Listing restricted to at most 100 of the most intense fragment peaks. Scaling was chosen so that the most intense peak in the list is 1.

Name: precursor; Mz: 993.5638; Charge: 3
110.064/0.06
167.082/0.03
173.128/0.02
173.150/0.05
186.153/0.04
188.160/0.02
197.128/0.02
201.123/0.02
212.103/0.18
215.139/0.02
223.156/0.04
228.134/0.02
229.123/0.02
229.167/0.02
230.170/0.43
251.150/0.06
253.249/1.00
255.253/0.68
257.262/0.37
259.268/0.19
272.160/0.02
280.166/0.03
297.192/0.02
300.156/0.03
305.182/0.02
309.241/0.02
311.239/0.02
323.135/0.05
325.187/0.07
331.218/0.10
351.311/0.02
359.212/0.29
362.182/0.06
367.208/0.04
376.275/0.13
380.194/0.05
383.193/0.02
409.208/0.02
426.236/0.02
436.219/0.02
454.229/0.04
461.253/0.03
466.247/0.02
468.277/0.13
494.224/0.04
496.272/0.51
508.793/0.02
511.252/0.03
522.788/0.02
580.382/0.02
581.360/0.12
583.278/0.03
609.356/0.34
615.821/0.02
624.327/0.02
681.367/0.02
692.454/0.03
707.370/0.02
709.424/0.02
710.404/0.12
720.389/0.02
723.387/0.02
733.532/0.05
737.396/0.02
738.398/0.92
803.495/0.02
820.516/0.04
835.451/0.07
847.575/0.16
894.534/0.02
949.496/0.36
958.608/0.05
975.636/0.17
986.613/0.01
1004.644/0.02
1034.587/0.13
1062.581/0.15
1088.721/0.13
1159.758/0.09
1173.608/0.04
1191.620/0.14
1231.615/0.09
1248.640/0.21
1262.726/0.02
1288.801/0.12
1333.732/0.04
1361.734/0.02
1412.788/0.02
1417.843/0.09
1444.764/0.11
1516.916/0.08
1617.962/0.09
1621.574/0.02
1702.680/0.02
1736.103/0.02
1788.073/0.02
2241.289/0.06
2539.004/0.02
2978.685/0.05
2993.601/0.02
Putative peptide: (tmt)-EHLEPNLEGLTVEEAIQNK(tmt)K(tmt) (almost certain, 99%)
PTMs: a TMT 6/10/11-plex tag on the N-terminus, a TMT 6/10/11-plex tag on K19 and a TMT 6/10/11-plex tag on K20; Molecular formula: C123[13C]12H223N30[15N]3O41; Theoretical neutral mass: 2977.6693 Da; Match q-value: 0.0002; Observed mass: 2977.670 Da; Stretches of unproven order: none
Fragment annotation: 738.398 b4, 496.272 b2, 230.170 intact tag, 949.496 b6, 609.356 b3, 359.212 b1, 1248.640 b9, 212.103 int(PN), 975.636 y4, 847.575 y3, 1062.581 b7, 1191.620 b8, 1088.721 y5, 376.275 y1, 1034.587 a7, 468.277 a2, 581.360 a3, 710.404 a4, 1288.801 y7, 1444.764 b11-H2O, 331.218 a1, 1417.843 y8, 1231.615 b9-NH3, 1617.962 y10, 1159.758 y6, 1516.916 y9, 325.187 int(PNL), 835.451 b5, 2241.289 y16, 362.182 int(HLE-H2O), 251.150 int(HL), 733.532 y2, 380.194 int(HLE), 2978.685 prec, 958.608 y4-NH3, 1333.732 a10, 1173.608 b8-H2O, 454.229 int(LEPN), 223.156 int(HL-CO), 511.252 int(PNLEG), 300.156 int(LEG), 201.123 int(TV), 173.128 int(TV-CO), 580.382 y6(2+), 466.247 b6-H2O(2+), 305.182 b3(2+), 1788.073 y12, 1361.734 b10, 720.389 b4-H2O, 522.788 b7-H2O(2+), 228.134 int(NL), 709.424 y8(2+), 272.160 int(GLT), 681.367 b10(2+), 615.821 b9-H2O(2+), 215.139 int(LT), 197.128 int(LT-H2O), 894.534 y12(2+)

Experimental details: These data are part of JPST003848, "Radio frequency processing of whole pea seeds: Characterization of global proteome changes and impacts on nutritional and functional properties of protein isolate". The biological material was derived from Lathyrus oleraceus subsp. oleraceus. Yellow pea seeds were treated with radio frequency processing and the protein isolate was analysed by TMT-labelled global proteomics. Runs are fractions of two TMT plexes; the mixed conditions are labelled within each run. The proteins underwent trypsin digestion. MS/MS acquired on Q Exactive.